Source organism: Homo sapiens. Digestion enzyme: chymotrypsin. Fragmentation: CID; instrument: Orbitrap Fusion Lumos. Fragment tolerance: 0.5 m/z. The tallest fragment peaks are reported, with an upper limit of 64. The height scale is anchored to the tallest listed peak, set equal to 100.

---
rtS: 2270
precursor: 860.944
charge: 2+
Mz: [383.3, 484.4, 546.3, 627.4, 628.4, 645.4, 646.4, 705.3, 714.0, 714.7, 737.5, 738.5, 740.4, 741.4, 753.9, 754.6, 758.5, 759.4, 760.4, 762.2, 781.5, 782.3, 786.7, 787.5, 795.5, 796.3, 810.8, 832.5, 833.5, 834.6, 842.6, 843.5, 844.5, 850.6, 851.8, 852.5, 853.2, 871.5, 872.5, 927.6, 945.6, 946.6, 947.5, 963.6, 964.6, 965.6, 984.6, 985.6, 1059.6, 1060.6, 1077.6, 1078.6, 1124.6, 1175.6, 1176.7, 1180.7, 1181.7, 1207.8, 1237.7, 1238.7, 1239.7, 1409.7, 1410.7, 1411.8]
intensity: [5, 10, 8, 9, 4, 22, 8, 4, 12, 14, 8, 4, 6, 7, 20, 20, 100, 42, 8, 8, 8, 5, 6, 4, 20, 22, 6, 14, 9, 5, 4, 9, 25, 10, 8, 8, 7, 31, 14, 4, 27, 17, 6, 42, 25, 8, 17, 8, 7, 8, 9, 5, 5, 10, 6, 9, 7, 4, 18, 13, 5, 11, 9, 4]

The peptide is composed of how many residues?
Residues: 16.

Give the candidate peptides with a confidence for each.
{"TPIGDGPVLLPDNHYL": 0.99}

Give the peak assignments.
b5 484.4, y4 546.3, b14(2+) 714.0, b8 737.5, b8 isotope 738.5, y6-H2O 740.4, y6-NH3 741.4, y6 758.5, y6 isotope 759.4, y14(2+) 762.2, b15(2+) 795.5, b9-H2O 832.5, b9-H2O isotope 833.5, b9 850.6, y7 871.5, y7 isotope 872.5, b10-H2O 945.6, b10-H2O isotope 946.6, b10 963.6, b10 isotope 964.6, y8 984.6, y8 isotope 985.6, b11 1060.6, b12 1175.6, b12 isotope 1176.7, y10 1180.7, y10 isotope 1181.7, y11 1237.7, y11 isotope 1238.7, y13 1409.7, y13 isotope 1410.7

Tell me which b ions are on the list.
b5, b8, b9, b10, b11, b12, b14 and b15.

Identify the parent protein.
Green fluorescent protein (GFP, P42212, Aequorea victoria), residues 186 to 201.

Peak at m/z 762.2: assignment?
m/z 762.2 corresponds to y14(2+), i.e. the last 14 residues (IGDGPVLLPDNHYL), charge 2+.

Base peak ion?
Peak m/z 758.5 -> y6: the last 6 residues (PDNHYL), charge 1+.